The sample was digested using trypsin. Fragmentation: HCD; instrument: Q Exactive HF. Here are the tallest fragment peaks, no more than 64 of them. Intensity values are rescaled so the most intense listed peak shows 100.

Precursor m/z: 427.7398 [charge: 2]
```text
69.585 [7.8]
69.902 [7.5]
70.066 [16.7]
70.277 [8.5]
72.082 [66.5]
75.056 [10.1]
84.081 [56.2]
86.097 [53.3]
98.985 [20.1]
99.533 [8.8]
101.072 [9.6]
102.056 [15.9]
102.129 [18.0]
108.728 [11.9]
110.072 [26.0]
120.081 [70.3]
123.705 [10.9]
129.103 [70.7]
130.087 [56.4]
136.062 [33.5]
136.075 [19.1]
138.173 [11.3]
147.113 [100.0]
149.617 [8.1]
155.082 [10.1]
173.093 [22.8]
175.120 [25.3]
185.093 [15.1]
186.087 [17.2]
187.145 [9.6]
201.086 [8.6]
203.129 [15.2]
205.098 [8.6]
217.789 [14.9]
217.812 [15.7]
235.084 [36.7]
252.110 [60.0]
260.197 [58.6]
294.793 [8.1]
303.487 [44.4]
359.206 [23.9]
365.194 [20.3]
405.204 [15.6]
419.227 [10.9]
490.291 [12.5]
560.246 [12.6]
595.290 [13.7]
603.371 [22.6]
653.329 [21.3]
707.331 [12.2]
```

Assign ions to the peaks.
147.11 = y1 | 260.20 = y2 | 490.29 = y4 | 603.37 = y5 | 252.11 = b2 | 365.19 = b3 | 595.29 = b5 | 129.10 = y1-H2O | 130.09 = y1-NH3 | 235.08 = b2-NH3 | 419.23 = p-NH3(2+) | 84.08 = imm. K-NH3 | 86.10 = imm. L/I | 102.06 = imm. E | 110.07 = imm. H

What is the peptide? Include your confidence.
NHITEIK, 0.95

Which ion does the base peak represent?
The signal at m/z 147.113 is annotated y1: the last residue (K), charge 1+.